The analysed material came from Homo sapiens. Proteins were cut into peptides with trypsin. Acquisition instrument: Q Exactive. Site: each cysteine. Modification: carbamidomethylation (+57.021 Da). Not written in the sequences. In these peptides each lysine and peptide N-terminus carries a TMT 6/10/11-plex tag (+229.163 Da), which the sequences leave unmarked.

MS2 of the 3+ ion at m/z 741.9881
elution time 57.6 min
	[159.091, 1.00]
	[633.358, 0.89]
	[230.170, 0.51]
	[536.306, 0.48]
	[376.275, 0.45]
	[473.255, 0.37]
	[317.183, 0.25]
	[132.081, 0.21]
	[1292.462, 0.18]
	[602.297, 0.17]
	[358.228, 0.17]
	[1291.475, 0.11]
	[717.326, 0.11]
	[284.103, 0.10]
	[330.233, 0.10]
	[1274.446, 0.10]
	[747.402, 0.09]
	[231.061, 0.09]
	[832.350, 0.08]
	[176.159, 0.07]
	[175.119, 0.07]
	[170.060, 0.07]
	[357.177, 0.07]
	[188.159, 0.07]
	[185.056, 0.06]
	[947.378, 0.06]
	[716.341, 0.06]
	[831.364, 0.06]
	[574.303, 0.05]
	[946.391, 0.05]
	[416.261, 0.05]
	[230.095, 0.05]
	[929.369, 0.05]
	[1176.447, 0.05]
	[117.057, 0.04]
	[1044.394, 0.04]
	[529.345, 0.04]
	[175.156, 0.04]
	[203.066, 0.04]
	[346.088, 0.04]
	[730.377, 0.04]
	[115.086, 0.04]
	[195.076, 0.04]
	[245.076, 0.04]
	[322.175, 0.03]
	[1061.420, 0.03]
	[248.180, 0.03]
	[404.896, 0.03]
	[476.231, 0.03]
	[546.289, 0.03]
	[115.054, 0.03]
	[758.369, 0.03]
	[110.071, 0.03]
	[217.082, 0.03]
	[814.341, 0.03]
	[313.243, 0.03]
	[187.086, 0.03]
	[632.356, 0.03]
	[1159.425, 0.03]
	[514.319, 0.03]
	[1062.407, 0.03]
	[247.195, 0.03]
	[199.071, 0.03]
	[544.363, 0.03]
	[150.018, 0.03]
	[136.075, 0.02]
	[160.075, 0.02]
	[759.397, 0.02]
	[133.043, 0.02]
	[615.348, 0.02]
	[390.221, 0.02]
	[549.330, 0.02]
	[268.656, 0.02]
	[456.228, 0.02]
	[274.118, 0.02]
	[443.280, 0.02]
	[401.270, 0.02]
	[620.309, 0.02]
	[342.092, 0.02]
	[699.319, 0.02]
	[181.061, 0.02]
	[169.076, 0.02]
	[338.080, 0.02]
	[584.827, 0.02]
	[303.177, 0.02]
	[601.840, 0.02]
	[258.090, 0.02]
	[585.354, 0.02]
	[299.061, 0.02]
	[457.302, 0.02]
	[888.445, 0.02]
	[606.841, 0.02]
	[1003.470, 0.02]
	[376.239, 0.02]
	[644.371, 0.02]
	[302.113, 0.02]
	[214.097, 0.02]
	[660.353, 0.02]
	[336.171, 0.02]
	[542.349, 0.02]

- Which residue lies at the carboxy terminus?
  K, lysine.

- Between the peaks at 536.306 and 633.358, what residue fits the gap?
  Delta = 97.052; match: proline (P) (residue mass 97.053).

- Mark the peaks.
  376.275 [y1+ +K], 536.306 [y2+ +C], 268.656 [y2++], 633.358 [y3+ +P], 317.183 [y3++], 747.402 [y4+ +N], 358.228 [b1+ +Q], 473.255 [b2+ +D], 602.297 [b3+ +E], 716.341 [b4+ +N], 831.364 [b5+ +D], 946.391 [b6+ +D], 1061.420 [b7+ +D], 1176.447 [b8+ +D], 1291.475 [b9+ +D], 615.348 [y3-H2O+], 730.377 [y4-NH3+], 456.228 [b2-NH3+], 699.319 [b4-NH3+], 814.341 [b5-NH3+], 929.369 [b6-NH3+], 1044.394 [b7-NH3+], 1159.425 [b8-NH3+], 1274.446 [b9-NH3+], 330.233 [a1+], 574.303 [a3+], 203.066 [int. DD-CO], 217.082 [int. DE-CO], 230.095 [int. PC-CO], 231.061 [int. DD], 245.076 [int. DE], 258.090 [int. PC], 274.118 [int. DW-CO], 302.113 [int. DW], 346.088 [int. DDD], 133.043 [Imm-C(cam)], 159.091 [Imm-W], 230.170 [intact tag]

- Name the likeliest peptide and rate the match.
  QDENDDDDDWNPCK
Estimated confidence: 99%

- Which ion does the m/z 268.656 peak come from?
  The ion observed at m/z 268.656 is y2++. It represents the last 2 residues (CK), charge 2+.